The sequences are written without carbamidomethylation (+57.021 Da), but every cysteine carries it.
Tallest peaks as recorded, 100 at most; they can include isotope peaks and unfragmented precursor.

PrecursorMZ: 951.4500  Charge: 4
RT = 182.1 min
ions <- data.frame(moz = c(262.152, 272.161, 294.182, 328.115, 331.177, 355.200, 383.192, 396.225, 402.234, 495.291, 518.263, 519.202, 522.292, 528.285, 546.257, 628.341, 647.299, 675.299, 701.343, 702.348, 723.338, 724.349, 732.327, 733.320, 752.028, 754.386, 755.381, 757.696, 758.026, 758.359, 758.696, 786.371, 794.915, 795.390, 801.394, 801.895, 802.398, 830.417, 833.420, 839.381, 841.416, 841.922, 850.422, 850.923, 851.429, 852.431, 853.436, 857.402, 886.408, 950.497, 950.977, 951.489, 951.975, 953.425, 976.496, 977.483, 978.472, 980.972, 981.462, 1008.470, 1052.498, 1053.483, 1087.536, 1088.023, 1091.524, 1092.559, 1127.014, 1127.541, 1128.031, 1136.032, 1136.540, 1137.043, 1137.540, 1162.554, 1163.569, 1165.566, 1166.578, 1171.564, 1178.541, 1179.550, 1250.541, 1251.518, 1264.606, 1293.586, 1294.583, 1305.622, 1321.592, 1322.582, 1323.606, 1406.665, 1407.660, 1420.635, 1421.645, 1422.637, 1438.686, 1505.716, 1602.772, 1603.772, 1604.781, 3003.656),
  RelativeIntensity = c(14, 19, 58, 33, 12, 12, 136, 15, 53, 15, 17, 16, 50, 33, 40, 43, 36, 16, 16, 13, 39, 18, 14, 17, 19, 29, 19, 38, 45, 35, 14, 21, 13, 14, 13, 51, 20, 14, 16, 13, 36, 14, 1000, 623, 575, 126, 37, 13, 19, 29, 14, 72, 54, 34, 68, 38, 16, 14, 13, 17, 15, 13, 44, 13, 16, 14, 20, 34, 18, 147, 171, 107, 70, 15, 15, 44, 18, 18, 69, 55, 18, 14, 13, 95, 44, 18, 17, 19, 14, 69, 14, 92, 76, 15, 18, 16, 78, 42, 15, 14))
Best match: (ac)-IAVEWESNGQPENNYKTTPPVLDSDGSFFLYSR - highly likely
Elemental formula: C171H248N42O57; Calculated monoisotopic mass: 3801.7798 Da; Protein: Immunoglobulin heavy constant gamma 4 (IGHG4, P01861); Organism: Homo sapiens; Precursor neutral mass: 3801.771 Da
Annotation:
mz,ion
850.422,y15(2+)
850.923,y15(2+) isotope
851.429,y15(2+) 2nd isotope
1293.586,y11
1602.772,y14
1178.541,y10
1406.665,y12
976.496,y8
294.182,internal-PPV
1179.550,y10 isotope
801.895,y14(2+)
522.292,internal-PPVLD
1294.583,y11 isotope
1603.772,y14 isotope
546.257,y9(2+)
647.299,y11(2+)
841.416,y15-18(2+)
953.425,b8-18
802.398,y14(2+) isotope
1091.524,y9
1505.716,y13
1052.498,b18(2+)
1604.781,y14 2nd isotope
1407.660,y12 isotope
841.922,y15-18(2+) isotope
262.152,y2
857.402,b7
839.381,b7-18
1088.023,y19-18(2+)

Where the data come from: The sample comes from Homo sapiens. Sample conditions: material: colon mucosa biopsy (sigmoid); clinical group: healthy control; method: nanoLC C18, Q Exactive Plus, positive DDA, label-free. For these spectra the fragmentation method was HCD.